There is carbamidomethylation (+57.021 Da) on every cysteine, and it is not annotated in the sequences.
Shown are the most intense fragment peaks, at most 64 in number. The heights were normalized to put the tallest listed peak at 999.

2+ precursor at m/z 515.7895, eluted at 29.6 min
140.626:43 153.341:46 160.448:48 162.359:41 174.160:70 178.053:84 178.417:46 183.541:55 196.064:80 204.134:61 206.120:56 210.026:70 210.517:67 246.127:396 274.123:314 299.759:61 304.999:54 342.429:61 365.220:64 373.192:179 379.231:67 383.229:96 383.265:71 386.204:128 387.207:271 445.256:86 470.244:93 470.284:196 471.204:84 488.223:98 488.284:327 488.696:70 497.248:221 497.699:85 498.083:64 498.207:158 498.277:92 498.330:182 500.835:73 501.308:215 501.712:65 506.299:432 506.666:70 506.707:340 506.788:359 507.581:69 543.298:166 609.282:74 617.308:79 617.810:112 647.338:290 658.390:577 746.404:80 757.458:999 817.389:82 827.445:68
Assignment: CIVGLGNIGK 90%
Monoisotopic mass: 1029.5641 Da | Protein match: Peptidyl-tRNA hydrolase (pth, Q6YP15) | Taxon: Staphylococcus aureus | Order taken from the database: C1-I2, G4-L5, G6-I8, G9-K10
Peaks accounted for:
mz,ion
204.13,y2
246.13,a2
274.12,b2
373.19,b3
379.23,y8++
383.27,int IVGL
488.28,y5
506.79,prec-H2O++
543.30,b5
658.39,y7
757.46,y8
827.45,b8

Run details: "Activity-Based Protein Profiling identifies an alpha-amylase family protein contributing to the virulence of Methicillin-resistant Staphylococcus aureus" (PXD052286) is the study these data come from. The sample was prepared from Staphylococcus aureus. Digested with trypsin. Recorded with CID fragmentation (instrument: LTQ Orbitrap).